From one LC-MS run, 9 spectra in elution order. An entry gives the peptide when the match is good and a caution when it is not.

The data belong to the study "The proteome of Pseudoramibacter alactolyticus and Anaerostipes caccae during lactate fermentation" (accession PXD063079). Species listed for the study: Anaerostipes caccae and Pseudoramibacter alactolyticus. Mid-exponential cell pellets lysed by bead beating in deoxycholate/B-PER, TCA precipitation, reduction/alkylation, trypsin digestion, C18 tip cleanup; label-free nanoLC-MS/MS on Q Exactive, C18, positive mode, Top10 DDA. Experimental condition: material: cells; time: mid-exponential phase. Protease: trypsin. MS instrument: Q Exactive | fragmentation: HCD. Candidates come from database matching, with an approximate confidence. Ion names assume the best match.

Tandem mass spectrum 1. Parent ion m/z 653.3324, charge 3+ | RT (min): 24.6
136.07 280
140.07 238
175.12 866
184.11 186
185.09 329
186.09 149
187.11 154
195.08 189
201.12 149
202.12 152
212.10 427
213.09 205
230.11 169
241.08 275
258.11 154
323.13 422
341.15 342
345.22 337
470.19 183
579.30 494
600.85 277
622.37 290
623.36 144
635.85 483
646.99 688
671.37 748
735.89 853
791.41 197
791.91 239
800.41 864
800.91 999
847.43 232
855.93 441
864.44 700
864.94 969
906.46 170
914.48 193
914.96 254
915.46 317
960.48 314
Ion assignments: {"y1 +R": 175.12, "y5": 622.37, "y7 +YE": 914.48, "y9^2 +SR": 579.30, "y10^2 +I": 635.85, "y11^2 +A": 671.37, "y12^2 +E": 735.89, "y13^2 +E": 800.41, "y14^2 +Q": 864.44, "y15^2 +T": 914.96, "b2 +QT": 230.11, "y13-H2O^2": 791.41, "y14-NH3^2": 855.93, "y15-NH3^2": 906.46, "b2-H2O": 212.10, "b2-NH3": 213.09, "b3-NH3": 341.15, "b4-NH3": 470.19, "a2": 202.12, "p-H2O^3": 646.99, "internal IS": 201.12, "internal QE": 258.11, "Y immonium": 136.07, "y13-H2O^2 13C": 791.91, "y13^2 13C": 800.91, "y14^2 13C": 864.94, "y15^2 13C": 915.46}
Best hit: QTQEEAISRYEGYVKR isolated at M+1
Confidence: 99%
PTMs: none | Bond coverage: 10 of 15 | Organism: Pseudoramibacter alactolyticus | Observed mass: 1956.975 Da (M+1 peak) | Stretches of unproven order: S8-R9, Y10-E11, G12-K15

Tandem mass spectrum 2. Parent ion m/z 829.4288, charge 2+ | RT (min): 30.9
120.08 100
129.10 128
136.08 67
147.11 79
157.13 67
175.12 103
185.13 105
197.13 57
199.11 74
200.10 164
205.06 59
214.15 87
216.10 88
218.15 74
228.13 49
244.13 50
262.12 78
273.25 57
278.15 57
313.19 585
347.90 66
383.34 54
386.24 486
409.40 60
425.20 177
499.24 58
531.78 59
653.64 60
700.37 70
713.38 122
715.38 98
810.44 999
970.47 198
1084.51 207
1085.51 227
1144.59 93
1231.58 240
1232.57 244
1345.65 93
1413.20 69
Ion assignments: {"y1 +K": 147.11, "y2 +A": 218.15, "y4 +PA": 386.24, "y7 +PTE": 713.38, "y8 +P": 810.44, "y9 +C(cam)": 970.47, "y10 +N": 1084.51, "y11 +F": 1231.58, "b2 +IA": 185.13, "b3 +Q": 313.19, "y1-H2O": 129.10, "a2": 157.13, "internal PT": 199.11, "internal AQ": 200.10, "internal FN": 262.12, "internal PPTE": 425.20, "F immonium": 120.08, "y10 13C": 1085.51}
Best hit: IAQLFNC(cam)PPTEPAAK isolated at M+1
Confidence: 98%
PTMs: carbamidomethylation on C7 | Bond coverage: 10 of 14 | Organism: Pseudoramibacter alactolyticus | Observed mass: 1656.843 Da (M+1 peak) | Stretches of unproven order: I1-A2, P9-E11, P12-A13

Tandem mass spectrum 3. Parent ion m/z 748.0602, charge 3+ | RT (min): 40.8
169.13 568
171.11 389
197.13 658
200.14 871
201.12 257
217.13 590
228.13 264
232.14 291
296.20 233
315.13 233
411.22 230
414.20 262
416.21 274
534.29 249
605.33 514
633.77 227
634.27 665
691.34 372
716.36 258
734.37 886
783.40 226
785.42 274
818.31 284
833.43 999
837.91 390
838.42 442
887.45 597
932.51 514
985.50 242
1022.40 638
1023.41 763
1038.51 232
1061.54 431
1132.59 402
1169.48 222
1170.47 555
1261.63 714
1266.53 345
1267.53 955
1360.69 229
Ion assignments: {"y5": 534.29, "y6 +A": 605.33, "y7 +E": 734.37, "y8 +V": 833.43, "y9 +V": 932.51, "y10 +E": 1061.54, "y11 +A": 1132.59, "y12 +E": 1261.63, "y13 +V": 1360.69, "y14^2 +A": 716.36, "y17^2 +N(deam)GA": 837.91, "y18^2 +V": 887.45, "y20^2 +PV": 985.50, "b2 +IG": 171.11, "internal PVV": 296.20, "internal N(deam)GAA": 315.13, "internal PVVN(deam)": 411.22, "y17^2 13C": 838.42}
Best hit: IGTPVVN(deam)GAAVEAEVVEAGKSDK isolated at M+1
Confidence: 90%
PTMs: deamidation on N7 | Bond coverage: 14 of 22 | Organism: Pseudoramibacter alactolyticus | Observed mass: 2241.159 Da (M+1 peak) | Stretches of unproven order: I1-G2, P4-V5, N7-A9, G19-K23

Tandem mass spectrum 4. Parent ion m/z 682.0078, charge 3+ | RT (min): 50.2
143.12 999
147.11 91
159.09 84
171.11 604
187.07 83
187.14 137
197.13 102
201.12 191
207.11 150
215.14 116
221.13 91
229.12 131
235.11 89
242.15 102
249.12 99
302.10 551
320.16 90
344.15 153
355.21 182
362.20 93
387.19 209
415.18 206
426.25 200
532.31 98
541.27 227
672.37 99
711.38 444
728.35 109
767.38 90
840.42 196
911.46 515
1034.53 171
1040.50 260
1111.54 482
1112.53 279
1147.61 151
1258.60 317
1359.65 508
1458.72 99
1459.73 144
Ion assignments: {"y1 +K": 147.11, "y3 +HA": 355.21, "y4 +A": 426.25, "y5 +D": 541.27, "y7 +GL": 711.38, "y8 +E": 840.42, "y9 +A": 911.46, "y10 +E": 1040.50, "y11 +A": 1111.54, "y12 +F": 1258.60, "y13 +T": 1359.65, "y14 +V": 1458.72, "b2 +AV": 171.11, "b3 +A": 242.15, "y2-NH3": 201.12, "b8-H2O": 767.38, "a2": 143.12, "internal AD": 187.07, "internal TF-CO": 221.13, "internal DI": 229.12, "internal TF": 249.12, "internal ADD": 302.10, "internal DDI": 344.15, "internal ADDI": 415.18, "y14 13C": 1459.73}
Best hit: AVADDIVTFAEAEGLDAHAK isolated at M+1
Confidence: 99%
PTMs: none | Bond coverage: 14 of 19 | Organism: Pseudoramibacter alactolyticus | Observed mass: 2043.002 Da (M+1 peak) | Stretches of unproven order: A1-V2, D4-I6, G14-L15, H18-A19

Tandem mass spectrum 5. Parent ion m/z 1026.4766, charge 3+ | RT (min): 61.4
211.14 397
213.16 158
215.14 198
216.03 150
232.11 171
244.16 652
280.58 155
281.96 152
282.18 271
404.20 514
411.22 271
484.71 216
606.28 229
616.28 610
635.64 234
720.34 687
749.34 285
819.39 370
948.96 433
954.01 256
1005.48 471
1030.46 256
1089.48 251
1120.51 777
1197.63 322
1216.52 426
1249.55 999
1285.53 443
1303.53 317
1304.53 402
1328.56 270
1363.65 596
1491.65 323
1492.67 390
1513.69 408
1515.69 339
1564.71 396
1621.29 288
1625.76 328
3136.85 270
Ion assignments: {"y2 +PK": 244.16, "y3 +C(cam)": 404.20, "y5 +TT": 606.28, "y6 +N": 720.34, "y7 +V": 819.39, "y8 +W": 1005.48, "y9 +D": 1120.51, "y10 +E": 1249.55, "y12 +EI": 1491.65, "b5": 616.28, "b9": 1030.46, "b11 +GE": 1216.52, "b12 +S": 1303.53, "b14 +PL": 1513.69, "b12-H2O": 1285.53, "internal PL": 211.14, "internal PLA": 282.18, "internal PLAE": 411.22, "b12 13C": 1304.53}
Best hit: VSHYEPTDTGESPLAEIEDWVNTTC(cam)PK isolated at M+2
Confidence: 99%
PTMs: carbamidomethylation on C25 | Bond coverage: 14 of 26 | Organism: Pseudoramibacter alactolyticus | Observed mass: 3076.408 Da (M+2 peak) | Stretches of unproven order: V1-E5, P6-T9, G10-E11, P13-L14, E16-I17, P26-K27

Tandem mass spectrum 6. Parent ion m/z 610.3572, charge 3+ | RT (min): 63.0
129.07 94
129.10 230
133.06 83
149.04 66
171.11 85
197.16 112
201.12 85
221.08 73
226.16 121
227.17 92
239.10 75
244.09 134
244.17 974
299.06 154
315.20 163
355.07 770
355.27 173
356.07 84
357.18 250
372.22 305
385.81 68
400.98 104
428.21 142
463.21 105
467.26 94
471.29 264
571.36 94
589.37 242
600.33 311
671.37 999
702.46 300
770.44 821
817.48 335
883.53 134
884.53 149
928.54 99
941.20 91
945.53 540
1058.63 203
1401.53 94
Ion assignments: {"y2 +PK": 244.17, "y3 +A": 315.20, "y4 +G": 372.22, "y5 +V": 471.29, "y6 +E": 600.33, "y7 +A": 671.37, "y8 +V": 770.44, "y9 +I": 883.53, "b3 +KII": 355.27, "b5 +SF": 589.37, "b6 +I": 702.46, "b7 +D": 817.48, "b8 +Q": 945.53, "b9 +I": 1058.63, "y1-H2O": 129.10, "y2-H2O": 226.16, "b5-H2O": 571.36, "internal GA": 129.07, "internal VA": 171.11, "internal IS": 201.12, "internal II": 227.17, "internal DQ": 244.09, "internal IDQ": 357.18, "y9 13C": 884.53}
Best hit: KIISFIDQIVAEVGAPK isolated at M+1
Confidence: 99%
PTMs: none | Bond coverage: 12 of 16 | Organism: Pseudoramibacter alactolyticus | Observed mass: 1828.050 Da (M+1 peak) | Stretches of unproven order: K1-I3, S4-F5, P16-K17

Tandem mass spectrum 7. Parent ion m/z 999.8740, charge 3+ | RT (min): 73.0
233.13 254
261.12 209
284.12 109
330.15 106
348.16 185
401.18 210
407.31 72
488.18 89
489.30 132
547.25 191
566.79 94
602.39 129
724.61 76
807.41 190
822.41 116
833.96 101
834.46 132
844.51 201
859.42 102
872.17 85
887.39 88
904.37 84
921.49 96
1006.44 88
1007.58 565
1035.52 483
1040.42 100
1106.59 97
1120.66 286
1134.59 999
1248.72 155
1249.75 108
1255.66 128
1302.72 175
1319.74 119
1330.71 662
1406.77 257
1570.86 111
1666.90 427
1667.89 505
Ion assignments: {"y4": 489.30, "y5 +L": 602.39, "y7 +EI": 844.51, "y8 +Y": 1007.58, "y9 +L": 1120.66, "y10 +Q": 1248.72, "y12 +SA": 1406.77, "y14 +PY": 1666.90, "y14^2": 833.96, "b8": 807.41, "b10 +LD": 1035.52, "b11 +V": 1134.59, "b13 +PV": 1330.71, "y11-NH3": 1302.72, "a11": 1106.59, "internal PY-CO": 233.13, "internal PY": 261.12, "internal PYS-H2O": 330.15, "internal PYS": 348.16, "internal PYSAQ": 547.25, "y14^2 13C": 834.46, "y14 13C": 1667.89}
Best hit: NVVNTAHALDVPVPYSAQLYEILQTLK isolated at M+1
Confidence: 90%
PTMs: none | Bond coverage: 11 of 26 | Organism: Pseudoramibacter alactolyticus | Observed mass: 2996.600 Da (M+1 peak) | Stretches of unproven order: N1-A8, L9-D10, P12-V13, P14-Y15, S16-A17, E21-I22, Q24-K27

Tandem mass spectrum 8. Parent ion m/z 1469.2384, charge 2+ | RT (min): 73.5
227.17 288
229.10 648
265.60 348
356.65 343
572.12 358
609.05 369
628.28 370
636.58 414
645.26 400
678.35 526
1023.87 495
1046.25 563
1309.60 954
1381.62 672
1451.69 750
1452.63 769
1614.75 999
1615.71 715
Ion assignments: {"y6": 678.35, "y13": 1309.60, "y15 +AA": 1451.69, "y16 +Y": 1614.75, "b2 +IL": 227.17}
Best hit: ILVPMINEGIEIYAAGTASAEDIDTAMK isolated at M+1
Confidence: 60%
Observed mass: 2936.462 Da (M+1 peak)

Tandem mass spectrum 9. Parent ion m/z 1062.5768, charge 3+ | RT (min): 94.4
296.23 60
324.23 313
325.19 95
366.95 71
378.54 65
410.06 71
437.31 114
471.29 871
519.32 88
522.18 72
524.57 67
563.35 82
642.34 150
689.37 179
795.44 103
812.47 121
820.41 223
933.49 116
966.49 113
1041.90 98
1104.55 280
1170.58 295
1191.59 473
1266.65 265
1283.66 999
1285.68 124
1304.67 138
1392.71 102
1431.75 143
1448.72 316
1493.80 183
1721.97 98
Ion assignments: {"y4": 471.29, "y6 +SM": 689.37, "y7 +M": 820.41, "y8 +I": 933.49, "y10 +GN": 1104.55, "y11 +S": 1191.59, "y12 +I": 1304.67, "y14 +GS": 1448.72, "b8": 812.47, "b11 +EDN": 1170.58, "b12 +I": 1283.66, "b8-NH3": 795.44, "b12-NH3": 1266.65, "internal PNL": 325.19}
Best hit: IGFPVANIEDNIP(ox)LLIGSISGNIMSMPNLK isolated at M+2
Confidence: 90%
PTMs: oxidation on P13 | Bond coverage: 11 of 29 | Organism: Pseudoramibacter alactolyticus | Observed mass: 3184.709 Da (M+2 peak) | Stretches of unproven order: I1-I8, E9-N11, P13-I16, G17-S18, G21-N22, S25-M26, P27-K30